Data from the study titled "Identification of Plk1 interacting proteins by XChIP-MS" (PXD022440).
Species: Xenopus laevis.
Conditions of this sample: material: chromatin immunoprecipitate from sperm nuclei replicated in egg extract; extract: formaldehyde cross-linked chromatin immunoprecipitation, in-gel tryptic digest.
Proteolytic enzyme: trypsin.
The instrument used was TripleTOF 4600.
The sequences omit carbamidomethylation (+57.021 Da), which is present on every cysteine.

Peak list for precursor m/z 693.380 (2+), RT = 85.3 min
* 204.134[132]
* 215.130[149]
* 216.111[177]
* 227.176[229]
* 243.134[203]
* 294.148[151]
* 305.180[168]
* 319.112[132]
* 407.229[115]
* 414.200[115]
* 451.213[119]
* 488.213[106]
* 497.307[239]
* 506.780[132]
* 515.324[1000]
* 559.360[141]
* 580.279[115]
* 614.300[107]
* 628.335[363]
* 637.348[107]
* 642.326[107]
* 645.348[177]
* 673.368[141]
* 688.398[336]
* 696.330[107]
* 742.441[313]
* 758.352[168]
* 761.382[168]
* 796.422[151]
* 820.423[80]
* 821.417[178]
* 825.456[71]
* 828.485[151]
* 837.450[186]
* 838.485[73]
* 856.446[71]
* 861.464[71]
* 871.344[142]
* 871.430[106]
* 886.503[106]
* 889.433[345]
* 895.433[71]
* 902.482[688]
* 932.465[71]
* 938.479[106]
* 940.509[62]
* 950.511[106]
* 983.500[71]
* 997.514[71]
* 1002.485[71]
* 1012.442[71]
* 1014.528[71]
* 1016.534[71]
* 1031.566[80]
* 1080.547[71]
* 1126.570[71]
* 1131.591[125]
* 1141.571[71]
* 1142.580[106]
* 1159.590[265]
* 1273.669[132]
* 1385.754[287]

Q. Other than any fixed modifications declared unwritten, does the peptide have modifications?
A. No, there is none to report.

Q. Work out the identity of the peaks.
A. 204.134 y2 +GK; 305.180 y3 +T; 515.324 y5 +PL; 742.441 y7 +NL; 902.482 y8 +C; 1159.590 y10 +EQ; 227.176 b2 +IL; 758.352 b6; 871.430 b7 +L; 497.307 y5-H2O; 1141.571 y10-H2O; 1385.754 precursor

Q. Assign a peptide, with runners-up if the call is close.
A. ILEQCNLPLTGK
Estimated confidence: confident

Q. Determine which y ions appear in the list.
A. y2, y3, y5, y7, y8 and y10.

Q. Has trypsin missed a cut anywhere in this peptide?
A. Zero.

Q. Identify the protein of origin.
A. Succinyl-CoA:3-ketoacid-coenzyme A transferase (oxct1.L, Q6PCE5), residues 462 to 473; number of other genes with the same peptide: 4.

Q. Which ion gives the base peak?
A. The peak at m/z 515.324 is the ion y5, which here means the last 5 residues (PLTGK), charge 1+.